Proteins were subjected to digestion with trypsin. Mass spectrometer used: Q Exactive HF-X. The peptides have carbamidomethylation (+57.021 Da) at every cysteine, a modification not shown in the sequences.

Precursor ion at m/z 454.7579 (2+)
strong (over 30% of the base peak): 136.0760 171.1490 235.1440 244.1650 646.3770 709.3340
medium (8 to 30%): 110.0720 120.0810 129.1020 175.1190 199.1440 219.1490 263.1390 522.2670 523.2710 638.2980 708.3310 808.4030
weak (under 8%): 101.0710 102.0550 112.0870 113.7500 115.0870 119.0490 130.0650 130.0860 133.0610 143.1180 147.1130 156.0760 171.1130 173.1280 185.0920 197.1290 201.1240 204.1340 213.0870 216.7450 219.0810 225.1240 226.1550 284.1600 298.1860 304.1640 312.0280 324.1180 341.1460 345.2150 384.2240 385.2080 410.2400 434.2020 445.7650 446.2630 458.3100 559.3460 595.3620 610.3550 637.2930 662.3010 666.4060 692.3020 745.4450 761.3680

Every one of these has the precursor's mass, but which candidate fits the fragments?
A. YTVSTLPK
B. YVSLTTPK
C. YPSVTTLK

The answer is B. Matched b and y ions per candidate: 3 for A, 8 for B and 2 for C.

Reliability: confident
What each peak is: immonium Y at 136.0760 | a2 at 235.1440 | y6 at 646.3770 | y2 at 244.1650 | y1-H2O at 129.1020 | b2 at 263.1390 | y1 at 147.1130 | y4 at 446.2630 | y7 at 745.4450 | y1-NH3 at 130.0860 | y3 at 345.2150 | y2-H2O at 226.1550 | internal-SL-CO at 173.1280 | internal-SL at 201.1240 | y5 at 559.3460
Probably mixed in: VVADAFER [z=2] - y1 at 175.1190 | b2 at 199.1440 | y2 at 304.1640 | b4 at 385.2080 | y4 at 522.2670 | y5 at 637.2930 | y6 at 708.3310